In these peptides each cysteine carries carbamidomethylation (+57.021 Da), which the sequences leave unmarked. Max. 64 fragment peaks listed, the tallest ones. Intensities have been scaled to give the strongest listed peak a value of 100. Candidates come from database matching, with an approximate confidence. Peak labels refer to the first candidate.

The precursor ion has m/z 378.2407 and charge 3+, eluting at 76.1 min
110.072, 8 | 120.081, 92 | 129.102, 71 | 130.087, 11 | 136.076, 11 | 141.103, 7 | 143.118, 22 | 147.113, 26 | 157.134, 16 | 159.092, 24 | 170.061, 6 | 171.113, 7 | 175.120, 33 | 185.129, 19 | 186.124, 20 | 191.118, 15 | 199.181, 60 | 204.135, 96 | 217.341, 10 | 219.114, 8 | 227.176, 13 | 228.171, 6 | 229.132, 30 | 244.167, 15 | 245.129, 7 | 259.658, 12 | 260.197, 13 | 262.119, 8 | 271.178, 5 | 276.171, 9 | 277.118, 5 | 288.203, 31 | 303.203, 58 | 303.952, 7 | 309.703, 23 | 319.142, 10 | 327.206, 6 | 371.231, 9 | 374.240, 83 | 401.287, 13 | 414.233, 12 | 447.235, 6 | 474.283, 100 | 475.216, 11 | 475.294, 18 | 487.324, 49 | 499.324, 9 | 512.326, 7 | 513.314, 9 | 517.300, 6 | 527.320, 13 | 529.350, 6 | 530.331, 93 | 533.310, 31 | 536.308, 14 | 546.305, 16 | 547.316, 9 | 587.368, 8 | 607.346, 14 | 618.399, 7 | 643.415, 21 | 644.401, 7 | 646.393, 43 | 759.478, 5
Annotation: y1 +K 147.11, y2 +G 204.14, y3 +V 303.20, y4 +A 374.24, y5 +L 487.32, y5^2+ 244.17, b2 +FK 276.17, b5 +VTG 533.31, b6 +I 646.39, b7 +L 759.48, y1-18 129.10, y1-17 130.09, y2-18 186.12, a6 618.40, internal VTGI 371.23, F immonium 120.08
Suggested sequence: FKVTGILAVGK - 0.99
Modifications: none; Calculated mass: 1131.7016 Da; Precursor mass error: -1.2 ppm; Share of listed intensity explained: 43%; Cleavages seen: 7 of 10; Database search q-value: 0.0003; Protein: Protein-glutamine gamma-glutamyltransferase E (Tgm3, Q08189); Taxon: Mus musculus; Residues the ladder does not order: F1-K2, V3-G5

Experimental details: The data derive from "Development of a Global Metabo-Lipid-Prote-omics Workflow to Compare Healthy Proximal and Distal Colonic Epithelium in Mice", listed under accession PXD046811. Taxonomy: Mus musculus. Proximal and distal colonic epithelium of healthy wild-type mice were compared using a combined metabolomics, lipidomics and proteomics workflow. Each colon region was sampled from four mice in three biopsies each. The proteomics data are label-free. Sample conditions: genotype: wild type; health: healthy. Proteins were cut into peptides with trypsin. Mass spectrometer Q Exactive HF-X, fragmentation HCD.